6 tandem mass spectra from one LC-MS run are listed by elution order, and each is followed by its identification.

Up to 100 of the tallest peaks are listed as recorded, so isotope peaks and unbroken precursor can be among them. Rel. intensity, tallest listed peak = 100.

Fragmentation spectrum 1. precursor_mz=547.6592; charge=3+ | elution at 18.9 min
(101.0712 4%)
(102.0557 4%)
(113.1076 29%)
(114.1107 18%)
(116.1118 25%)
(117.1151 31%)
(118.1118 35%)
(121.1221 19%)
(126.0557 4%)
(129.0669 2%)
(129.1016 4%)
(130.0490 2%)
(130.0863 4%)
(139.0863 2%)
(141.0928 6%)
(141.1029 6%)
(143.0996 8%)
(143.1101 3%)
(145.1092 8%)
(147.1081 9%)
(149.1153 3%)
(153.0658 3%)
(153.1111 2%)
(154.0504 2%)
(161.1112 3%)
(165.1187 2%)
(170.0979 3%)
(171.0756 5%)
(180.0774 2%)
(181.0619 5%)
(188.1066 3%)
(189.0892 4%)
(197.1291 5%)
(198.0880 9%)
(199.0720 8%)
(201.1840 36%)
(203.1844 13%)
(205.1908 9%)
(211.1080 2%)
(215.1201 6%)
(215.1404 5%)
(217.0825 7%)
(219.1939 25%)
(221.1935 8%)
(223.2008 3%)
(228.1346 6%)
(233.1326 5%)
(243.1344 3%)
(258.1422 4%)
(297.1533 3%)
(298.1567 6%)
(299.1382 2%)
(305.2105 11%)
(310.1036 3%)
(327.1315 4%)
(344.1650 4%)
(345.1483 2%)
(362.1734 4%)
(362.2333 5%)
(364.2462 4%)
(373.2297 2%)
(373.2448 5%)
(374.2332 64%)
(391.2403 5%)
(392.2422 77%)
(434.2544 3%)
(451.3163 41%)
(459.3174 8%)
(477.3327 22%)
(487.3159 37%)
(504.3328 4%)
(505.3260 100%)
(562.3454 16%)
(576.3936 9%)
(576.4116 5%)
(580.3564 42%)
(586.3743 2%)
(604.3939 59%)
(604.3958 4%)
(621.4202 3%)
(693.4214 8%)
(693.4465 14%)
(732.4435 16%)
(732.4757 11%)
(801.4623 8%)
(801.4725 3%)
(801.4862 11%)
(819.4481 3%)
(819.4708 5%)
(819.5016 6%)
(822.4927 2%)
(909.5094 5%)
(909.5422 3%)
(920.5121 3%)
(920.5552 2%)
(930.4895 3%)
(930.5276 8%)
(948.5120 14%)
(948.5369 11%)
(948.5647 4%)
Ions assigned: 101.0712 imm(Q), 102.0557 imm(E), 113.1076 reporter, 114.1107 reporter, 116.1118 reporter, 117.1151 reporter, 118.1118 reporter, 121.1221 reporter, 189.0892 int(SE-CO), 199.0720 int(SE-H2O), 215.1404 int(EI-CO), 217.0825 int(SE), 228.1346 int(VQ), 243.1344 int(EI), 305.2105 whole tag, 364.2462 a1+, 392.2422 b1+, 451.3163 y1+, 477.3327 a2+, 487.3159 b2-H2O+, 505.3260 b2+, 562.3454 y2-H2O+, 576.3936 a3+, 580.3564 y2+, 586.3743 b3-H2O+, 604.3958 b3+, 693.4465 y3+, 732.4435 b4+, 801.4725 b5-H2O+, 819.5016 b5+, 822.4927 y4+, 909.5094 y5+, 930.5276 b6-H2O+, 948.5369 b6+
Leading candidate: [iTRAQ8plex]-SIVQSEIEK[iTRAQ8plex], near certain, 99%
Precursor error: -2.9 ppm
Matched intensity: 57%
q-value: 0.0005
Source protein: Dihydropyrimidine dehydrogenase (TEU_00405, A0A097QR26)
Taxon: Thermococcus eurythermalis
Order not shown by the fragments: none

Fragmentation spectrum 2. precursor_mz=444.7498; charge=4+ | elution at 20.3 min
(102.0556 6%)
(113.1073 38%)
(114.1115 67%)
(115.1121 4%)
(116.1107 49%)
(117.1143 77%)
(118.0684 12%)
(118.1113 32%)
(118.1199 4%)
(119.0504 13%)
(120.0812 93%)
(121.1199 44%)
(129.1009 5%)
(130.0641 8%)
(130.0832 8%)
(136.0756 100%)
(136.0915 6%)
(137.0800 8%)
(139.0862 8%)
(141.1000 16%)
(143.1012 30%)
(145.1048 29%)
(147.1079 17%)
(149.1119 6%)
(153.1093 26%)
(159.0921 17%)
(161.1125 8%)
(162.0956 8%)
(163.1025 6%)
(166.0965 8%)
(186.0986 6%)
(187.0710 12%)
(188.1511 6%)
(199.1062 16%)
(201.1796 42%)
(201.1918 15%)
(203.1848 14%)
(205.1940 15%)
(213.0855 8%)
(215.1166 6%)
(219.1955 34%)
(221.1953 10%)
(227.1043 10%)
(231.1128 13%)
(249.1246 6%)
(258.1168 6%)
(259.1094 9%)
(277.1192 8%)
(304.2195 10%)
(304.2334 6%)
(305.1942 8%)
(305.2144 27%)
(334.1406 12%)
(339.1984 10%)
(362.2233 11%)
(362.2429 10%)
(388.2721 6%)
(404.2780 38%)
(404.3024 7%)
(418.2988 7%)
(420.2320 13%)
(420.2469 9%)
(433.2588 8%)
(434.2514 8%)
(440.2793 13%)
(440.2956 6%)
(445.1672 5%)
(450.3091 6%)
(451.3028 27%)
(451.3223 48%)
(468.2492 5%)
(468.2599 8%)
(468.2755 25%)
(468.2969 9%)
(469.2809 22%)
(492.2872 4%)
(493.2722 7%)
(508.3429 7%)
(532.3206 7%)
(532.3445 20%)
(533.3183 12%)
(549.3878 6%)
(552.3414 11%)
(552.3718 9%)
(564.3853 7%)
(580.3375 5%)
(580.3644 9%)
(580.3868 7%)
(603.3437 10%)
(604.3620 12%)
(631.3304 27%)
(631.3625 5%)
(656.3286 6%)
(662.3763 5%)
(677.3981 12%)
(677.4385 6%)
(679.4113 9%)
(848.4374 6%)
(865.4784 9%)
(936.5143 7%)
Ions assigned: 102.0556 imm(E), 113.1073 reporter, 114.1115 reporter, 115.1121 reporter, 116.1107 reporter, 117.1143 reporter, 118.1113 reporter, 118.1199 reporter, 121.1199 reporter, 136.0756 imm(Y), 137.0800 imm(Y) 13C, 305.2144 whole tag, 334.1406 int(FEG), 404.2780 b1+, 451.3223 y1+, 532.3445 b2+, 580.3644 y2+, 662.3763 b3-NH3+, 679.4113 b3+, 848.4374 b5-NH3+, 865.4784 b5+, 936.5143 b6+
Leading candidate: [iTRAQ8plex]-VQFEGAYPEK[iTRAQ8plex], near certain, 99%
Precursor error: -0.8 ppm
Matched intensity: 39%
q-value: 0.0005
Source protein: Glutaredoxin (TEU_06555, A0A097QU65)
Taxon: Thermococcus eurythermalis
Order not shown by the fragments: E4-G5, Y7-P8

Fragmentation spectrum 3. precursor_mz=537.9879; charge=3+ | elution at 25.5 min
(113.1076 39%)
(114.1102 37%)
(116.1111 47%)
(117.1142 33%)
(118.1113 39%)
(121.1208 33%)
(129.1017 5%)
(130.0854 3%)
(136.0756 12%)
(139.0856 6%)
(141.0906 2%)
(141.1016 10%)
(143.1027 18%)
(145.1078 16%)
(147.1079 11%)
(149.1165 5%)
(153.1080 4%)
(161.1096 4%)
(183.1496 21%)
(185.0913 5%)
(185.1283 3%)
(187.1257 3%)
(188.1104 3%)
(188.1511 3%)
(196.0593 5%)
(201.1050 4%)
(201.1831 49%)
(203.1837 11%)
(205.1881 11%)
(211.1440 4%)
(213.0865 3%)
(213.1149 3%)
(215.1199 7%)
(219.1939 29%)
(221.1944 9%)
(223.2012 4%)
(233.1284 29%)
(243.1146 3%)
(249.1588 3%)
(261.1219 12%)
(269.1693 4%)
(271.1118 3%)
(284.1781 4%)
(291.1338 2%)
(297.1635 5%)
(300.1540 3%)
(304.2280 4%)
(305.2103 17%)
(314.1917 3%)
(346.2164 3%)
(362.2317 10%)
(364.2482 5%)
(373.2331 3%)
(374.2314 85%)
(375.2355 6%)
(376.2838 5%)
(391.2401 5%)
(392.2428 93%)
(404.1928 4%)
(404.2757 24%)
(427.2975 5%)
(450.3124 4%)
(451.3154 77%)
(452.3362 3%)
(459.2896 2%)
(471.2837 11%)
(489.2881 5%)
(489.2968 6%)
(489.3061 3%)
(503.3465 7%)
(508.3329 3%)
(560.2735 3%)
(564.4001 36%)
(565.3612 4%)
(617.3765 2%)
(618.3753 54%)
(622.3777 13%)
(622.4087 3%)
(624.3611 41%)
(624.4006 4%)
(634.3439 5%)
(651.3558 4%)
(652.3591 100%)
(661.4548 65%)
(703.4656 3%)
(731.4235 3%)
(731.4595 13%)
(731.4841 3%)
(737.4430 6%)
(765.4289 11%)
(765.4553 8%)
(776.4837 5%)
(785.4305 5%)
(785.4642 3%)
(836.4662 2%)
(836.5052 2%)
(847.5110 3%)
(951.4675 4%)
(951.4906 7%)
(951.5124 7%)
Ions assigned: 113.1076 reporter, 114.1102 reporter, 116.1111 reporter, 117.1142 reporter, 118.1113 reporter, 121.1208 reporter, 136.0756 imm(Y), 183.1496 int(PL-CO), 185.0913 int(DP-CO), 185.1283 int(IA), 211.1440 int(PL), 213.0865 int(DP), 233.1284 int(PY-CO), 261.1219 int(PY), 300.1540 int(IAD), 305.2103 whole tag, 364.2482 a1+, 392.2428 b1+, 451.3154 y1+, 471.2837 b2-H2O+, 489.2968 b2+, 560.2735 int(PYIAD), 564.4001 y2+, 624.3611 a3+, 634.3439 b3-H2O+, 652.3591 b3+, 661.4548 y3+, 737.4430 a4+, 765.4553 b4+, 776.4837 y4+, 836.4662 b5+, 847.5110 y5+, 951.5124 b6+
Leading candidate: [iTRAQ8plex]-SPYIADPLK[iTRAQ8plex], near certain, 99%
Precursor error: -4.6 ppm
Matched intensity: 59%
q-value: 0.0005
Source protein: Acetyl-CoA acetyltransferase (TEU_00575, A0A097QR40)
Taxon: Thermococcus eurythermalis
Order not shown by the fragments: none

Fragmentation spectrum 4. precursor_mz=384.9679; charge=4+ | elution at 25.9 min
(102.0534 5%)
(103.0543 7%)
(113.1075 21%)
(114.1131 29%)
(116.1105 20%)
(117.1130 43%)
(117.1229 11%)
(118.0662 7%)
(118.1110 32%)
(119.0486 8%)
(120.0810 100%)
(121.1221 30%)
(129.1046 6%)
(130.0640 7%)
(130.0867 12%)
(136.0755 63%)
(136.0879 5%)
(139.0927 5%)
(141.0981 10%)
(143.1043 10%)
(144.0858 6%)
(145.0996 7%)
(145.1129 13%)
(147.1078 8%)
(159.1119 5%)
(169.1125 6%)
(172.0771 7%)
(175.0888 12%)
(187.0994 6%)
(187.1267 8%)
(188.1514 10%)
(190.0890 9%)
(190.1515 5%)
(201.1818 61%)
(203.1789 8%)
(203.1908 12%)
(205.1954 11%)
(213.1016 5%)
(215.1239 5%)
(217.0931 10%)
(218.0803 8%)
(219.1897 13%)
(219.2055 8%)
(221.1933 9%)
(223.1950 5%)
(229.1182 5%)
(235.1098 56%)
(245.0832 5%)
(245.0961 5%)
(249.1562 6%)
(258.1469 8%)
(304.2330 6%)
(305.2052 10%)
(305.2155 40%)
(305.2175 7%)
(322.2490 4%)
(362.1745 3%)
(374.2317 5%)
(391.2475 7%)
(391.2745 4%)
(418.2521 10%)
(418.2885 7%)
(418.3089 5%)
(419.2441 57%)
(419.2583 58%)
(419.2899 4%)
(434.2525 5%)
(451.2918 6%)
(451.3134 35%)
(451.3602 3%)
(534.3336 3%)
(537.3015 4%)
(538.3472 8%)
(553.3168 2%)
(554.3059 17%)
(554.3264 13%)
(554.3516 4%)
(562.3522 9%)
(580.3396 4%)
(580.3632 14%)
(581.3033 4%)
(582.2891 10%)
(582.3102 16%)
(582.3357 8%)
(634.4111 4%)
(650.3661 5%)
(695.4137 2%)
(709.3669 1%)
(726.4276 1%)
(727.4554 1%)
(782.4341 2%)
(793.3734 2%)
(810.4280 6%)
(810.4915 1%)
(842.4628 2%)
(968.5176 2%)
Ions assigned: 102.0534 imm(E), 113.1075 reporter, 114.1131 reporter, 116.1105 reporter, 117.1130 reporter, 117.1229 reporter, 118.1110 reporter, 121.1221 reporter, 136.0755 imm(Y), 305.2155 whole tag, 391.2475 a1+, 419.2583 b1+, 451.3134 y1+, 554.3264 a2+, 562.3522 y2-H2O+, 580.3632 y2+, 582.3102 b2+, 695.4137 b3+, 727.4554 y3+, 782.4341 a4+, 793.3734 b4-NH3+, 810.4280 b4+, 842.4628 y4+
Leading candidate: [iTRAQ8plex]-NYLDFEK[iTRAQ8plex], near certain, 99%
Precursor error: -1.3 ppm
Matched intensity: 39%
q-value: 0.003
Source protein: Phosphoenolpyruvate carboxykinase [GTP] (pckG, A0A097QTT6)
Taxon: Thermococcus eurythermalis
Order not shown by the fragments: none

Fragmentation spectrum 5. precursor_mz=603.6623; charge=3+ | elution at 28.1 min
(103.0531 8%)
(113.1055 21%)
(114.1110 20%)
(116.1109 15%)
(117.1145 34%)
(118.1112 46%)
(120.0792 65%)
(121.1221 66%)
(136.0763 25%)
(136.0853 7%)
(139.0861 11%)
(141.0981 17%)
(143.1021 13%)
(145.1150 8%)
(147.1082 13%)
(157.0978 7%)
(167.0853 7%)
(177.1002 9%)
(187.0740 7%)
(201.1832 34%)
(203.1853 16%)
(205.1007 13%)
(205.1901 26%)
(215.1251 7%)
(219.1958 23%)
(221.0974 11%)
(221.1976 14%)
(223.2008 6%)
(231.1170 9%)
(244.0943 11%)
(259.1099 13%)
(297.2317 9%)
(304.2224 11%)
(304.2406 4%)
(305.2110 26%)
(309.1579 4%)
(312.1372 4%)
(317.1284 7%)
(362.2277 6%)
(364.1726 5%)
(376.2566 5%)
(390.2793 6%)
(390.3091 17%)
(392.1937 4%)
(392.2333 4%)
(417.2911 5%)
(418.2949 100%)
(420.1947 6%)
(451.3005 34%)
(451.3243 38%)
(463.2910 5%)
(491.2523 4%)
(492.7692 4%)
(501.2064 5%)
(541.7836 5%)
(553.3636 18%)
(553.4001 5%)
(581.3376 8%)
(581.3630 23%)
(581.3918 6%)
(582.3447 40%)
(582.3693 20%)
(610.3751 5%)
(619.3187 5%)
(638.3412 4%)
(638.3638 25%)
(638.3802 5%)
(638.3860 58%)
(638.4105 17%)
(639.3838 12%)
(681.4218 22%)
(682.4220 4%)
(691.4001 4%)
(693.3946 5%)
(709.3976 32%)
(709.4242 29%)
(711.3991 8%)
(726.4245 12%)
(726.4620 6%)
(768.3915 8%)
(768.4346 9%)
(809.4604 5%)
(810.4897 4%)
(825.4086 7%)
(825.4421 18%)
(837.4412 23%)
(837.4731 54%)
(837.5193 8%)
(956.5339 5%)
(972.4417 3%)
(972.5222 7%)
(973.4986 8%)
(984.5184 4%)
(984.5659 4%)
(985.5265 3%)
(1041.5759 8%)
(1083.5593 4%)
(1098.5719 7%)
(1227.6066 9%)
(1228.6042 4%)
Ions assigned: 113.1055 reporter, 114.1110 reporter, 116.1109 reporter, 117.1145 reporter, 118.1112 reporter, 121.1221 reporter, 136.0763 imm(Y), 244.0943 int(GGE), 305.2110 whole tag, 390.3091 a1+, 418.2949 b1+, 451.3243 y1+, 541.7836 y7-H2O++, 553.3636 a2+, 581.3630 b2+, 582.3447 y2+, 610.3751 a3+, 638.3802 b3+, 681.4218 a4+, 682.4220 a4+ 13C, 691.4001 b4-H2O+, 693.3946 y3-H2O+, 709.4242 b4+, 711.3991 y3+, 768.4346 y4+, 825.4421 y5+, 837.4731 b5+, 972.5222 y6+, 984.5659 b6+, 1041.5759 b7+, 1083.5593 y7-NH3+, 1098.5719 b8+, 1227.6066 b9+, 1228.6042 b9+ 13C
Leading candidate: [iTRAQ8plex]-LYGAQFGGEMK[iTRAQ8plex], near certain, 99%
Precursor error: -5.6 ppm
Matched intensity: 48%
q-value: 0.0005
Source protein: Hydrogenase (TEU_06140, A0A097QU09)
Taxon: Thermococcus eurythermalis
Order not shown by the fragments: none

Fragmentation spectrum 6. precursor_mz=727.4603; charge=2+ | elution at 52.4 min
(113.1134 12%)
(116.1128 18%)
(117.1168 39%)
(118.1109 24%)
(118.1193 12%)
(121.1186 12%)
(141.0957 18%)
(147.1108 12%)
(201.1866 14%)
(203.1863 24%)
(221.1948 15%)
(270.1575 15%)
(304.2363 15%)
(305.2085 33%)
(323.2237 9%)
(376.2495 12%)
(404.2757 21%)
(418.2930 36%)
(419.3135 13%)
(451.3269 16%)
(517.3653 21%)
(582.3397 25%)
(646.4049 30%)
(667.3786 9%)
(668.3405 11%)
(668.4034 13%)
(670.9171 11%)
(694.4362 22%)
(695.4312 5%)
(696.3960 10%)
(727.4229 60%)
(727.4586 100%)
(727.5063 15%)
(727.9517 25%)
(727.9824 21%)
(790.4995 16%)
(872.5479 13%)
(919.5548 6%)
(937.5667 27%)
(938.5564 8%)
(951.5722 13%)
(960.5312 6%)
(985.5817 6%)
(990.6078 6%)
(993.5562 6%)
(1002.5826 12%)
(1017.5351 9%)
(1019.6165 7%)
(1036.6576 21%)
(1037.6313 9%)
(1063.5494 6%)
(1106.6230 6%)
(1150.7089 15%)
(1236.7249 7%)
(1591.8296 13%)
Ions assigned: 113.1134 reporter, 116.1128 reporter, 117.1168 reporter, 118.1109 reporter, 118.1193 reporter, 121.1186 reporter, 305.2085 whole tag, 418.2930 b1+, 451.3269 y1+, 517.3653 b2+, 582.3397 y2+, 646.4049 b3+, 695.4312 y3+, 727.4586 precursor++, 727.9517 precursor++ 13C, 872.5479 b5+, 919.5548 y5-H2O+, 937.5667 y5+, 938.5564 y5+ 13C, 985.5817 b6-H2O+, 1019.6165 y6-NH3+, 1036.6576 y6+
Leading candidate: [iTRAQ8plex]-IVEILMK[iTRAQ8plex], near certain, 99%
Precursor error: -9.5 ppm
Matched intensity: 52%
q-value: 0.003
Source protein: Endonuclease III (nth, A0A097QWL1)
Taxon: Thermococcus eurythermalis
Order not shown by the fragments: none

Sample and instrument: The biological source of the sample is Thermococcus eurythermalis. The proteome of the piezophilic hyperthermophilic archaeon Thermococcus eurythermalis A501 was profiled to study cross-stress adaptation. This dataset covers pH adaptation: cells grown at low pH (pH 4) or high pH (pH 9), compared with optimal conditions (85°C, pH 7, 2.3% NaCl), with four replicate cultures per condition quantified by 8-plex iTRAQ. The sample: strain: A501; material: cells; medium: Thermococcales rich medium; time: mid-exponential phase; mixed conditions: pH 4, pH 7 (control), pH 9; genome: CP008887-CP008888. Peptides were generated by digestion with trypsin. The instrument in this experiment was TripleTOF 5600.